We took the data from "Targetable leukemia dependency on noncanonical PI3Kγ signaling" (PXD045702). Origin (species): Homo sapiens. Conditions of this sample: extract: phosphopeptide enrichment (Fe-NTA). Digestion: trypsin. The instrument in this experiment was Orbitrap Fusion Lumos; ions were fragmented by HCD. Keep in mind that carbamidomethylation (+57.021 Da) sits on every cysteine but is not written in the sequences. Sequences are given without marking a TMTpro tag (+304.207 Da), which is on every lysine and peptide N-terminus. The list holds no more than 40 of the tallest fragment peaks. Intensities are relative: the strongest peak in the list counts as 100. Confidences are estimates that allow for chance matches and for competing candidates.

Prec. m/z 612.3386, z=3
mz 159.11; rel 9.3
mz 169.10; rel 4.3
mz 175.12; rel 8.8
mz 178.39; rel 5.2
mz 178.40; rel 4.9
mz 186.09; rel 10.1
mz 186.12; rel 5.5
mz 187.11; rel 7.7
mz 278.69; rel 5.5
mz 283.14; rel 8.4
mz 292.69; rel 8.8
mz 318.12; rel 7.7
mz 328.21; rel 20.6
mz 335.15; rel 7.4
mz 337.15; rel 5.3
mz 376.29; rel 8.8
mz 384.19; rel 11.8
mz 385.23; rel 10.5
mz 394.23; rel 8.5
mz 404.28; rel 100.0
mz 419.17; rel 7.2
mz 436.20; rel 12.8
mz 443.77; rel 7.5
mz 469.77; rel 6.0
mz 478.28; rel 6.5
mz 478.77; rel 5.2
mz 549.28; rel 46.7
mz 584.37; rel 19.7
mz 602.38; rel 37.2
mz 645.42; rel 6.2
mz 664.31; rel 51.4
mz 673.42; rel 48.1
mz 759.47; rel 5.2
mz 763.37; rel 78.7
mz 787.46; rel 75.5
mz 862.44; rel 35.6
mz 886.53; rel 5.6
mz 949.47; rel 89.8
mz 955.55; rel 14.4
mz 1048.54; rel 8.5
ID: VPTANVSVVDLTCR [very strong, 99%]
Chemical formula: C72[13C]7H136N20[15N]2O25S; Theoretical neutral mass: 1833.9943 Da; Share of listed intensity explained: 87%; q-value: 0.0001; Stretches of unproven order: P2-T3
Fragment ions: internal-VS-CO = 159.11, internal-VS-H2O = 169.10, y1+ = 175.12, internal-AN = 186.09, internal-VS = 187.11, y2-NH3+ = 318.12, y2+ = 335.15, a1+ = 376.29, internal-PTAN = 384.19, b1+ = 404.28, y3-NH3+ = 419.17, y3+ = 436.20, y4+ = 549.28, b3-H2O+ = 584.37, b3+ = 602.38, a4+ = 645.42, y5+ = 664.31, b4+ = 673.42, a5+ = 759.47, y6+ = 763.37, b5+ = 787.46, y7+ = 862.44, b6+ = 886.53, y8+ = 949.47, b7-H2O+ = 955.55, y9+ = 1048.54